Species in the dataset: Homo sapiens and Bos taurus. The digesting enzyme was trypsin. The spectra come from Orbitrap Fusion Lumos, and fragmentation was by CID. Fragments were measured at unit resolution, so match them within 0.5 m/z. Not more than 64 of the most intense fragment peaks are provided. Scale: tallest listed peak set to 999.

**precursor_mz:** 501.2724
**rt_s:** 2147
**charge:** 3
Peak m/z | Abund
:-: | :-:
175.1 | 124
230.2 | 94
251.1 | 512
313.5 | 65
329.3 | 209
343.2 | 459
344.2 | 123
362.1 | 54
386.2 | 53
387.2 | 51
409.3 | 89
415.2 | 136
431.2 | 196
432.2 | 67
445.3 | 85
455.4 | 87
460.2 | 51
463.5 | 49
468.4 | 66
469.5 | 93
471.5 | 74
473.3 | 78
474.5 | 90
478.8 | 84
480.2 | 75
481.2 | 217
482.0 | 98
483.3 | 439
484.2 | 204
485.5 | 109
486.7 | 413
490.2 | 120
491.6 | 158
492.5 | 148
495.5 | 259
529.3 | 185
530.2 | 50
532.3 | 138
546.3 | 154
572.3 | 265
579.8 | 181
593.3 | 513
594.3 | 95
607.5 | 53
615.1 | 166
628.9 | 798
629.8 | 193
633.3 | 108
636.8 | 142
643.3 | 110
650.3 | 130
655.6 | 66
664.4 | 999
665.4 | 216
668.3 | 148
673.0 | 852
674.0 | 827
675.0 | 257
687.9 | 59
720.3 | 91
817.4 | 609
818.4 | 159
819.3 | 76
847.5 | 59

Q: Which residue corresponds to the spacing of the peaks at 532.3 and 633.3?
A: The peaks are 101.0 apart, matching threonine (T) with residue mass 101.0.

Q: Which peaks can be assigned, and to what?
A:
y1 +R 175.1
y4 +QAA 445.3
y5 +S 532.3
y6 +T 633.3
y7 +S 720.3
y8 +P 817.4
y8^2 409.3
y11^2 +ANR 579.8
b2 +(+229.16)-NA 415.2
b4^2 +NR 343.2
b9^2 593.3
b10^2 +A 628.9
b11^2 +A 664.4
b4-NH3 668.3
b3 or b8^2 529.3
parent-H2O^3 495.5
y8+i 818.4

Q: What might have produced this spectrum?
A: (+229.16)-NANRPSTSQAAR (99%)

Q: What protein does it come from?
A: RPA-related protein RADX (RADX, Q6NSI4, Homo sapiens), residues 579 to 590.

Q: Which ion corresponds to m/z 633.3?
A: The ion y6 accounts for m/z 633.3: the last 6 residues (TSQAAR), charge 1+.